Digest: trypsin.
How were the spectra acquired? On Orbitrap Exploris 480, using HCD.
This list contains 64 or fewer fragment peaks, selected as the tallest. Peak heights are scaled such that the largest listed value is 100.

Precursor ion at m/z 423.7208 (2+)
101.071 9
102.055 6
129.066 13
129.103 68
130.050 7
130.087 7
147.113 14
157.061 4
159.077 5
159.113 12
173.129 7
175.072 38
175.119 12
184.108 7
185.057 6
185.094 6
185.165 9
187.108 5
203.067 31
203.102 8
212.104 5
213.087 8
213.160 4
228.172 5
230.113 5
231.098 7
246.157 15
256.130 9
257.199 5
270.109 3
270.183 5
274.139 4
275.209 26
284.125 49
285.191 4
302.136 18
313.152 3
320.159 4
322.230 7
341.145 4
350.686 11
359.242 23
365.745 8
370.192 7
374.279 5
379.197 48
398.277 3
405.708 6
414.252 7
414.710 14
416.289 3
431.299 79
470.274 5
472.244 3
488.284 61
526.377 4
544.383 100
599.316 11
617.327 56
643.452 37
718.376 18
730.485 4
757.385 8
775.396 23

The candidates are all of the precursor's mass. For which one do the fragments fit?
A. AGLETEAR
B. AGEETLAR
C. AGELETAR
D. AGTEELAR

D - AGTEELAR. Counting the matched b and y ions gives 6 for A, 6 for B, 5 for C and 9 for D.

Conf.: 99%
Peaks accounted for:
mz,ion
101.071,a2
102.055,Imm-E
129.066,b2
175.119,y1
212.104,b3-H2O
230.113,b3
246.157,y2
341.145,b4-H2O
350.686,y6-H2O++
359.242,y3
379.197,y7-H2O++
470.274,y4-H2O
488.284,y4
599.316,y5-H2O
617.327,y5
718.376,y6
757.385,y7-H2O
775.396,y7
Further peaks fit a co-eluting peptide: DSVIGVKK (2+), giving y1 147.113, b2 203.067, y2 275.209, b3 302.136, y3 374.279, y4 431.299, b5 472.244, y5 544.383, y6 643.452, y7 730.485